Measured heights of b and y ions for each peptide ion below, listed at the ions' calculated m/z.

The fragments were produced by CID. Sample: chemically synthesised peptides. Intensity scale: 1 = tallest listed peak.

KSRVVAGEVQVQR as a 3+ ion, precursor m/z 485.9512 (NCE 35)
- 152.0924	0.01 (y2++)
- 175.1190	0.10 (y1+)
- 216.1343	0.01 (b2+)
- 236.1555	0.01 (b4++)
- 265.6559	0.06 (y4++)
- 285.6897	0.03 (b5++)
- 303.1775	0.22 (y2+)
- 315.1901	0.17 (y5++)
- 321.2083	0.08 (b6++)
- 349.7190	0.06 (b7++)
- 372.2354	0.02 (b3+)
- 379.7114	0.02 (y6++)
- 402.2459	0.62 (y3+)
- 408.2221	0.03 (y7++)
- 414.2403	0.44 (b8++)
- 443.7407	0.07 (y8++)
- 463.7745	0.79 (b9++)
- 471.3038	0.06 (b4+)
- 527.8038	0.32 (b10++)
- 530.3045	1.00 (y4+)
- 570.3722	0.08 (b5+)
- 577.3380	0.14 (b11++)
- 620.8597	0.05 (y11++)
- 629.3729	0.36 (y5+)
- 641.3673	0.18 (b12++)
- 641.4093	0.18 (b6+)
- 664.3757	0.73 (y12++)
- 698.4308	0.05 (b7+)
- 758.4155	0.04 (y6+)
- 815.4370	0.09 (y7+)
- 827.4734	0.17 (b8+)
- 886.4741	0.03 (y8+)
- 926.5418	0.06 (b9+)
- 985.5425	0.01 (y9+)
- 1054.6003	0.01 (b10+)
- 1153.6688	0.01 (b11+)

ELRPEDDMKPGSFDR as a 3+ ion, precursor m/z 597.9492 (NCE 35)
- 175.1190	0.02 (y1+)
- 200.1212	0.01 (b3++)
- 219.1108	0.01 (y3++)
- 243.1339	0.01 (b2+)
- 248.6475	0.01 (b4++)
- 290.1459	0.01 (y2+)
- 291.1375	0.01 (y5++)
- 313.1689	0.01 (b5++)
- 339.6639	0.13 (y6++)
- 370.6823	0.01 (b6++)
- 399.2350	0.03 (b3+)
- 403.7114	0.05 (y7++)
- 437.2143	0.01 (y3+)
- 469.2317	0.31 (y8++)
- 493.7160	0.01 (b8++)
- 496.2878	0.01 (b4+)
- 524.2463	0.03 (y4+)
- 526.7451	0.10 (y9++)
- 581.2678	0.13 (y5+)
- 584.2586	0.02 (y10++)
- 606.2899	0.01 (b10++)
- 625.3304	0.02 (b5+)
- 634.8006	0.01 (b11++)
- 648.7799	0.01 (y11++)
- 678.3167	1.00 (b12++)
- 678.3206	1.00 (y6+)
- 697.3063	0.03 (y12++)
- 740.3574	0.08 (b6+)
- 751.8508	0.01 (b13++)
- 775.3568	0.01 (y13++)
- 806.4155	0.02 (y7+)
- 809.3643	0.11 (b14++)
- 831.8989	0.01 (y14++)
- 855.3843	0.38 (b7+)
- 937.4560	0.01 (y8+)
- 986.4247	0.31 (b8+)
- 1052.4829	0.01 (y9+)
- 1114.5198	0.06 (b9+)

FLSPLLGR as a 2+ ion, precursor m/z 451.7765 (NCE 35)
- 175.1190	0.01 (y1+)
- 229.6579	0.01 (y4++)
- 232.1404	0.03 (y2+)
- 261.1598	0.37 (b2+)
- 278.1843	0.03 (y5++)
- 321.7003	0.16 (y6++)
- 345.2245	0.02 (y3+)
- 348.1918	0.25 (b3+)
- 378.2423	0.01 (y7++)
- 445.2445	0.01 (b4+)
- 458.3085	0.02 (y4+)
- 555.3613	0.37 (y5+)
- 558.3286	0.01 (b5+)
- 642.3933	1.00 (y6+)
- 671.4127	0.02 (b6+)
- 728.4341	0.01 (b7+)
- 755.4774	0.01 (y7+)

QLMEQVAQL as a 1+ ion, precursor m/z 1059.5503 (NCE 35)
- 331.1976	0.01 (y3+)
- 373.1904	0.02 (b3+)
- 430.2660	0.02 (y4+)
- 502.2330	0.03 (b4+)
- 558.3246	0.04 (y5+)
- 630.2916	0.09 (b5+)
- 687.3672	0.09 (y6+)
- 729.3600	0.29 (b6+)
- 800.3971	0.40 (b7+)
- 818.4077	0.04 (y7+)
- 928.4557	1.00 (b8+)
- 931.4918	0.02 (y8+)

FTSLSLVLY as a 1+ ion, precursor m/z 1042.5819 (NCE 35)
- 295.1652	0.01 (y2+)
- 336.1554	0.01 (b3+)
- 394.2336	0.01 (y3+)
- 449.2395	0.02 (b4+)
- 507.3177	0.02 (y4+)
- 536.2715	0.01 (b5+)
- 594.3497	0.01 (y5+)
- 649.3555	0.12 (b6+)
- 707.4338	0.02 (y6+)
- 748.4240	0.44 (b7+)
- 794.4658	0.02 (y7+)
- 861.5081	1.00 (b8+)
- 895.5135	0.01 (y8+)

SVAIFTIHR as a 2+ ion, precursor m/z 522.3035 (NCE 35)
- 175.1190	0.08 (y1+)
- 187.1077	0.17 (b2+)
- 258.1448	0.36 (b3+)
- 263.6584	0.01 (y4++)
- 312.1779	0.12 (y2+)
- 337.1927	0.11 (y5++)
- 371.2289	0.11 (b4+)
- 393.7347	0.15 (y6++)
- 425.2619	0.13 (y3+)
- 429.2532	0.80 (y7++)
- 435.2476	0.01 (b8++)
- 478.7874	0.05 (y8++)
- 526.3096	0.07 (y4+)
- 619.3450	0.02 (b6+)
- 673.3780	1.00 (y5+)
- 732.4291	0.01 (b7+)
- 786.4621	0.19 (y6+)
- 857.4992	0.31 (y7+)
- 869.4880	0.07 (b8+)
- 956.5676	0.01 (y8+)

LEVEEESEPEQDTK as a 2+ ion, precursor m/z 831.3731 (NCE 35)
- 243.1339	0.02 (b2+)
- 248.1605	0.04 (y2+)
- 342.2024	0.02 (b3+)
- 363.1874	0.05 (y3+)
- 423.6956	0.01 (y7++)
- 467.2116	0.01 (y8++)
- 471.2449	0.05 (b4+)
- 491.2460	0.04 (y4+)
- 596.2542	0.01 (y10++)
- 600.2875	0.06 (b5+)
- 620.2886	0.02 (y5+)
- 660.7755	0.01 (y11++)
- 710.3098	0.14 (y12++)
- 717.3414	1.00 (y6+)
- 729.3301	0.11 (b6+)
- 774.8310	0.03 (y13++)
- 816.3622	0.10 (b7+)
- 846.3840	0.17 (y7+)
- 933.4160	0.26 (y8+)
- 945.4047	0.53 (b8+)
- 1042.4575	0.01 (b9+)
- 1062.4586	0.18 (y9+)
- 1171.5001	0.05 (b10+)
- 1191.5012	0.12 (y10+)
- 1299.5587	0.07 (b11+)
- 1320.5437	0.11 (y11+)
- 1414.5856	0.07 (b12+)
- 1419.6122	0.05 (y12+)
- 1515.6333	0.04 (b13+)
- 1548.6548	0.01 (y13+)

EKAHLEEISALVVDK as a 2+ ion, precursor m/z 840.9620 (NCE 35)
- 258.1448	0.04 (b2+)
- 262.1397	0.13 (y2+)
- 329.1819	0.09 (b3+)
- 361.2082	0.30 (y3+)
- 366.2185	0.02 (y7++)
- 419.2087	0.02 (b7++)
- 422.7606	0.01 (y8++)
- 460.2766	0.14 (y4+)
- 466.2408	0.17 (b4+)
- 487.2819	0.01 (y9++)
- 519.2667	0.04 (b9++)
- 554.7853	0.07 (b10++)
- 573.3607	0.20 (y5+)
- 579.3250	0.23 (b5+)
- 608.3452	0.02 (y11++)
- 611.3273	0.18 (b11++)
- 644.3978	0.22 (y6+)
- 660.8615	0.30 (b12++)
- 676.8746	0.56 (y12++)
- 708.3675	0.35 (b6+)
- 710.3958	0.33 (b13++)
- 712.3932	0.57 (y13++)
- 731.4298	0.31 (y7+)
- 767.9092	0.29 (b14++)
- 776.4407	0.79 (y14++)
- 844.5139	0.04 (y8+)
- 950.4942	0.16 (b8+)
- 973.5565	0.44 (y9+)
- 1037.5262	0.07 (b9+)
- 1102.5990	1.00 (y10+)
- 1108.5634	0.17 (b10+)
- 1215.6831	0.77 (y11+)
- 1221.6473	0.21 (b11+)
- 1320.7158	0.35 (b12+)
- 1352.7421	0.33 (y12+)
- 1419.7842	0.26 (b13+)
- 1423.7792	0.15 (y13+)
- 1534.8112	0.12 (b14+)
- 1551.8740	0.02 (y14+)

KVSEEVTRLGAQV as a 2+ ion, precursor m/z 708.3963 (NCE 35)
- 228.1707	0.09 (b2+)
- 246.1448	0.04 (y2+)
- 315.2027	0.02 (b3+)
- 317.1819	0.03 (y3+)
- 322.1979	0.01 (y6++)
- 374.2034	0.03 (y4+)
- 387.2056	0.01 (b7++)
- 422.2560	0.01 (y8++)
- 444.2453	0.07 (b4+)
- 465.2562	0.03 (b8++)
- 487.2875	0.14 (y5+)
- 521.7982	0.03 (b9++)
- 550.3090	0.05 (b10++)
- 551.2986	0.01 (y10++)
- 573.2878	0.08 (b5+)
- 585.8275	0.19 (b11++)
- 594.8146	0.09 (y11++)
- 643.3886	0.20 (y6+)
- 644.3488	0.14 (y12++)
- 649.8568	0.86 (b12++)
- 672.3563	0.22 (b6+)
- 744.4363	0.50 (y7+)
- 773.4039	0.11 (b7+)
- 843.5047	0.39 (y8+)
- 929.5051	0.33 (b8+)
- 972.5472	0.35 (y9+)
- 1042.5891	0.29 (b9+)
- 1099.6106	0.09 (b10+)
- 1101.5898	0.15 (y10+)
- 1170.6477	0.32 (b11+)
- 1188.6219	1.00 (y11+)
- 1287.6903	0.34 (y12+)
- 1298.7063	0.02 (b12+)